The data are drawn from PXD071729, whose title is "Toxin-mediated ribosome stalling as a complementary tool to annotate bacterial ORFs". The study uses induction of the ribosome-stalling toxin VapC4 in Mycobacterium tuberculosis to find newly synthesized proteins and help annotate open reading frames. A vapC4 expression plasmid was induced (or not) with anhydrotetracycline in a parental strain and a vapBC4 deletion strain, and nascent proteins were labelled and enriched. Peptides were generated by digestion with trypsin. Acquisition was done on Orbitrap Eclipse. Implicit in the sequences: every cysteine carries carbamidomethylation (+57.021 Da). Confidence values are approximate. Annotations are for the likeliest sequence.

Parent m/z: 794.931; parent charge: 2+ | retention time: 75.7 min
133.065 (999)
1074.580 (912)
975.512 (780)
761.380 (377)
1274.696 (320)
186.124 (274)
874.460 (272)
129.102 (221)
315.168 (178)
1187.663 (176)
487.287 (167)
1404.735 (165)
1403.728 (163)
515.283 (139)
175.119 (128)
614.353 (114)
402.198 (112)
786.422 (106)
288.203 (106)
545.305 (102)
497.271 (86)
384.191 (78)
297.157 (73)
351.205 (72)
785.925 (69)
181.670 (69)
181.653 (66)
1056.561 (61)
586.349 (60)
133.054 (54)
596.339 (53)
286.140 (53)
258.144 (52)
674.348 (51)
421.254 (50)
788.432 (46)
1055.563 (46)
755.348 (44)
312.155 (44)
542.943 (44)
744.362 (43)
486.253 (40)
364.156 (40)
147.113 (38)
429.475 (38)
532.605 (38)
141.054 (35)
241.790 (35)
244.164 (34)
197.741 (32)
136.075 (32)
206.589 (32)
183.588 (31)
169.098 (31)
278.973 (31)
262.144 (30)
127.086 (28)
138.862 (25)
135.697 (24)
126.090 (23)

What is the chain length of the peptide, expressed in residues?
14 amino acid residues.

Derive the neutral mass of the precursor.
By the relation M = (m/z − 1.00728) × 2, M is 1587.847 Da.

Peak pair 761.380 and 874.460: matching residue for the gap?
Gap 113.080: leucine or isoleucine (L/I), residue mass 113.084.

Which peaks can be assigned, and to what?
y1 (175.119) | y2 (288.203) | y4 (545.305) | y5 (674.348) | y6 (761.380) | y7 (874.460) | y8 (975.512) | y9 (1074.580) | y10 (1187.663) | y11 (1274.696) | y12 (1403.728) | b2 (186.124) | b3 (315.168) | b4 (402.198) | b5 (515.283) | b6 (614.353) | y9-H2O (1056.561) | b2-NH3 (169.098) | b3-H2O (297.157) | b4-H2O (384.191) | b5-H2O (497.271) | b6-H2O (596.339) | a5 (487.287) | parent-H2O++ (785.925) | parent-NH3++ (786.422) | internal-KE (258.144) | y12 M+1 (1404.735)

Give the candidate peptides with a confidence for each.
GKESIVTLSEQELR
Confidence: 0.99

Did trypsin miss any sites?
The sequence shows 1: after K2.